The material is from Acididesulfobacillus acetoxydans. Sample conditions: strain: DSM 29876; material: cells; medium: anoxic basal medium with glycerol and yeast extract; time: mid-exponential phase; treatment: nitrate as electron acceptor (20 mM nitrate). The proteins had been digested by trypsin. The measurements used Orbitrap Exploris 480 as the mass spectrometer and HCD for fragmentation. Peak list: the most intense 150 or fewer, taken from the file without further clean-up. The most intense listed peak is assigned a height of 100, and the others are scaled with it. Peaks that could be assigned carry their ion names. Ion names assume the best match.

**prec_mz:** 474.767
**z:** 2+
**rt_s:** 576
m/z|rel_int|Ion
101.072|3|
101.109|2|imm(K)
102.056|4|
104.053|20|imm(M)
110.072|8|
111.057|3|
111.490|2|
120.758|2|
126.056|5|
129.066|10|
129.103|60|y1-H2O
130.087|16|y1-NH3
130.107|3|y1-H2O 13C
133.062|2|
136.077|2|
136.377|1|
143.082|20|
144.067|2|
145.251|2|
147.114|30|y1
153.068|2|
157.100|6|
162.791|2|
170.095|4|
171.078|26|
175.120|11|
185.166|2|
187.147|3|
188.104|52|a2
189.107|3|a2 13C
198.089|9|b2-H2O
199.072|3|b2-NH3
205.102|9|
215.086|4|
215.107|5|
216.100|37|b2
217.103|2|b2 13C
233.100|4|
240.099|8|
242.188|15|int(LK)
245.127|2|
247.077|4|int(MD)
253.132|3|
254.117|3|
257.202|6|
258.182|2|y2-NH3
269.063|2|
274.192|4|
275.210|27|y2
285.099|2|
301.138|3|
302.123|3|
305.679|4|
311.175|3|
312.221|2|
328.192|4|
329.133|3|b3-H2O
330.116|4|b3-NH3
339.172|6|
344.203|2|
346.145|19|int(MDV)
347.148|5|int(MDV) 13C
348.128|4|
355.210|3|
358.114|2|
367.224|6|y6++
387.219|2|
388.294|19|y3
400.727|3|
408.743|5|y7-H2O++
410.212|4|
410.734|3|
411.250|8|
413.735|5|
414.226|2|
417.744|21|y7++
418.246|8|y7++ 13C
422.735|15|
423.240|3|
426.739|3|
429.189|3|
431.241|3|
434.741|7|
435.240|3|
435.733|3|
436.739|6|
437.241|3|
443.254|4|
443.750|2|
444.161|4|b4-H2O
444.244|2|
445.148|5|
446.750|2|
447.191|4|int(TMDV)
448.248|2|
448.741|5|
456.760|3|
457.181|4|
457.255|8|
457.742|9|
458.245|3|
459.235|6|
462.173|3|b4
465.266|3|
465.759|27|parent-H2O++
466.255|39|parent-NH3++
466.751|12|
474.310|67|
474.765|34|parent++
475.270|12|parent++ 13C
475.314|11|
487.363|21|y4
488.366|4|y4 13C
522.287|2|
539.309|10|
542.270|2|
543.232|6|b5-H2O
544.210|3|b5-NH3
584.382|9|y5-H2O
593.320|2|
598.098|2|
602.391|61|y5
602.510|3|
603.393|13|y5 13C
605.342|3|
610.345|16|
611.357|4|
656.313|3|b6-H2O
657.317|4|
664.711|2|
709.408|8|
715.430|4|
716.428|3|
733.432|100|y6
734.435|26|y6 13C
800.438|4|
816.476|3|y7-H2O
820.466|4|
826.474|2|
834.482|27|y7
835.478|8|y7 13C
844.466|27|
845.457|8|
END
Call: NTMDVLKK 99%
Monoisotopic mass: 947.5110 Da
Share of listed intensity explained: 59%
Cleavages seen: 7 of 7
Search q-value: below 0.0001
Taxon: Acididesulfobacillus acetoxydans
Order not fixed by the main ion series: none